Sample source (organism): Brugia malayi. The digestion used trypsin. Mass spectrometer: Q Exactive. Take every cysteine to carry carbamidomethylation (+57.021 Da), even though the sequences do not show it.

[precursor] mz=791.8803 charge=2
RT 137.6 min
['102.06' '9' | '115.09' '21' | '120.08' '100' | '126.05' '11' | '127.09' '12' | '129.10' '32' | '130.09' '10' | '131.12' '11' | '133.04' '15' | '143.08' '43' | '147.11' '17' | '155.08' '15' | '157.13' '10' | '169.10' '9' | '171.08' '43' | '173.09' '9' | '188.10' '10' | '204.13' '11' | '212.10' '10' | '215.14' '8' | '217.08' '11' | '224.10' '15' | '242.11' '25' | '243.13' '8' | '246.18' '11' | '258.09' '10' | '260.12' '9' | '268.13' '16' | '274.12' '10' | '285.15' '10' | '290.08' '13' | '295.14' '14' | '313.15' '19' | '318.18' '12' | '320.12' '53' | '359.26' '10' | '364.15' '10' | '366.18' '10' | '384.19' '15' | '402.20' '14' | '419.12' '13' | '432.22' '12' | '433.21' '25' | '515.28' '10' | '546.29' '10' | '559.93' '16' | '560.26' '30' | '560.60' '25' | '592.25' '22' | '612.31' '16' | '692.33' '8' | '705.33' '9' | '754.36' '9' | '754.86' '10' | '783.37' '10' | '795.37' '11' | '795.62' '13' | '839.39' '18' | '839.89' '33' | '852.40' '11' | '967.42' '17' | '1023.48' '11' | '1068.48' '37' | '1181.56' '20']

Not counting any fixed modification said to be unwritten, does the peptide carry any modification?
Negative.

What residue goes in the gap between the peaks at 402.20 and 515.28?
The residue matching the gap of 113.08 is leucine or isoleucine (L/I), residue mass 113.08.

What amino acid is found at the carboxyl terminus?
Lysine (K).

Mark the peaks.
ion	m/z
y1 +K	147.11
y2 +G	204.13
y3 +N	318.18
y4 +N	432.22
y5 +C	592.25
y6 +L	705.33
y7 +F	852.40
y8 +D	967.42
y9 +T	1068.48
y10 +I	1181.56
b2 +AA	143.08
b5 +STA	402.20
b6 +I	515.28
y1-H2O	129.10
y1-NH3	130.09
b3-H2O	212.10
b4-H2O	313.15
b5-H2O	384.19
a2	115.09
AST-H2O internal	242.11
AST internal	260.12
TDF internal	364.15
imm(F)	120.08
imm(C(cam))	133.04

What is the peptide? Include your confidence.
AASTAITDFLCNNGK, 99%

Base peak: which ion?
The signal at m/z 120.08 corresponds to imm(F), namely the immonium ion of phenylalanine.

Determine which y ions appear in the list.
y1, y2, y3, y4, y5, y6, y7, y8, y9 and y10.

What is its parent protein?
BMA-MYO-3 (Bma-myo-3, A0A1P6BIP7), residues 750 to 764.

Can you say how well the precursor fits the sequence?
Error +0.2 ppm vs. calculated m/z 791.8801.